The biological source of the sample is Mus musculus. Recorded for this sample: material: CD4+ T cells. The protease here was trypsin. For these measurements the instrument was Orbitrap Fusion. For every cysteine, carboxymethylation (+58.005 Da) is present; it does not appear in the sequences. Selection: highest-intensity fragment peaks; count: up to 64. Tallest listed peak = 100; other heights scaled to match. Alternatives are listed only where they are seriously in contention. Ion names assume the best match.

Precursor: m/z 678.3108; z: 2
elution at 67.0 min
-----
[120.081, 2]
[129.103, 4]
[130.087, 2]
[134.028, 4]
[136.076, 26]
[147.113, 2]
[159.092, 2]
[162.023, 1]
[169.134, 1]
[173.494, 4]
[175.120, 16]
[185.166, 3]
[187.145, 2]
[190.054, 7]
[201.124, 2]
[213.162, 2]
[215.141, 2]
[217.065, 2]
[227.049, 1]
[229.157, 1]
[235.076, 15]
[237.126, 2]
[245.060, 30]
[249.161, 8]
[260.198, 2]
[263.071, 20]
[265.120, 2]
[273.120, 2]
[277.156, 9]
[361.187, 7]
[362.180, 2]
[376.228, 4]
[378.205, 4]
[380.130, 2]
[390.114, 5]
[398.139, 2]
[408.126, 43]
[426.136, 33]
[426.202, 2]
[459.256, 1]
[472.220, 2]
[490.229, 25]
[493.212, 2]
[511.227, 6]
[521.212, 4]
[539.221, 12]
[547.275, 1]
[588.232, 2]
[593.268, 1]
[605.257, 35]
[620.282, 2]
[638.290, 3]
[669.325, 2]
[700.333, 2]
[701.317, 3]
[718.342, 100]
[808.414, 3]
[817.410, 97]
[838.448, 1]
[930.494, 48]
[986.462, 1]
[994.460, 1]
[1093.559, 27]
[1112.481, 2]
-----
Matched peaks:
| m/z | ion |
|---|---|
| 718.342 | y6 |
| 817.410 | y7 |
| 930.494 | y8 |
| 408.126 | b3-H2O |
| 605.257 | y5 |
| 426.136 | b3 |
| 245.060 | b2-H2O |
| 1093.559 | y9 |
| 136.076 | imm Y |
| 490.229 | y4 |
| 263.071 | b2 |
| 175.120 | y1 |
| 235.076 | a2 |
| 539.221 | b4 |
| 277.156 | int. YL |
| 249.161 | int. YL-CO |
| 361.187 | y3 |
| 511.227 | a4 |
| 134.028 | a1 |
| 376.228 | int. YLV |
| 521.212 | b4-H2O |
| 378.205 | int. TYL |
| 638.290 | b5 |
| 185.166 | int. LV-CO |
| 701.317 | y6-NH3 |
| 265.120 | int. TY |
| 213.162 | int. LV |
| 472.220 | y4-H2O |
| 237.126 | int. TY-CO |
| 273.120 | y2-NH3 |
| 700.333 | y6-H2O |
| 398.139 | a3 |
| 620.282 | b5-H2O |
| 588.232 | y5-NH3 |
Leading candidate: CTYLVLDEADR (confidence 0.99)
PTMs: only the fixed ones; Elemental formula: C57H90N14O22S; Calculated monoisotopic mass: 1354.6075 Da; Share of listed intensity explained: 90%; Bonds covered: 8 of 10; Protein match: Probable ATP-dependent RNA helicase DDX17 (Ddx17, Q501J6); Protein positions: 240-250; Measured neutral mass: 1354.607 Da; Order not fixed by the main ion series: C1-T2, A9-D10